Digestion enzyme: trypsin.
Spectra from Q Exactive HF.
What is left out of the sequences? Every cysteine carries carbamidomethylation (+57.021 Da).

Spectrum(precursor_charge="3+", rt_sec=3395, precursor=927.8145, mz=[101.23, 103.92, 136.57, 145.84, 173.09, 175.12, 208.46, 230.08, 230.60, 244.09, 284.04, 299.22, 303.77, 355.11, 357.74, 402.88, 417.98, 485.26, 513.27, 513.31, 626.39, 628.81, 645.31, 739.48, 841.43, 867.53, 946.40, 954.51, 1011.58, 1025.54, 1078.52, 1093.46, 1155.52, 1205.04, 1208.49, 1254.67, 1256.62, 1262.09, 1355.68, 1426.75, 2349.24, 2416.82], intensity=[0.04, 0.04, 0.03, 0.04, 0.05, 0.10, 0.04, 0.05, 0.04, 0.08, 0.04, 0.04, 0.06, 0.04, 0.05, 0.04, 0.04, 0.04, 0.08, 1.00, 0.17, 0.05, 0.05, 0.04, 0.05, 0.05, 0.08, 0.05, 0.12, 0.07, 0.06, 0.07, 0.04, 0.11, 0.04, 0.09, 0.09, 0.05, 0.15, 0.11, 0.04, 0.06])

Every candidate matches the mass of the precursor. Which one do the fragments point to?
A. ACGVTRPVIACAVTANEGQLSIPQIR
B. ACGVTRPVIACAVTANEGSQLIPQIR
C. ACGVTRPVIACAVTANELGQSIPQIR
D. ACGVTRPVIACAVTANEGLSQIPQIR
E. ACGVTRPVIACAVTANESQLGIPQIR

B (ACGVTRPVIACAVTANEGSQLIPQIR). Matches among the b and y ions: 15 for A, 17 for B, 15 for C, 15 for D and 15 for E.

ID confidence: fairly high, 90%
Explained peaks: 173.09 [internal-TA]; 175.12 [y1]; 244.09 [internal-NE]; 513.27 [b10^2]; 513.31 [y4]; 626.39 [y5]; 628.81 [b12^2]; 645.31 [b6]; 739.48 [y6]; 841.43 [b8]; 867.53 [y7]; 954.51 [b9]; 1011.58 [y9]; 1025.54 [b10]; 1078.52 [b21^2]; 1254.67 [y11]; 1256.62 [b12]; 1355.68 [b13]; 1426.75 [y13]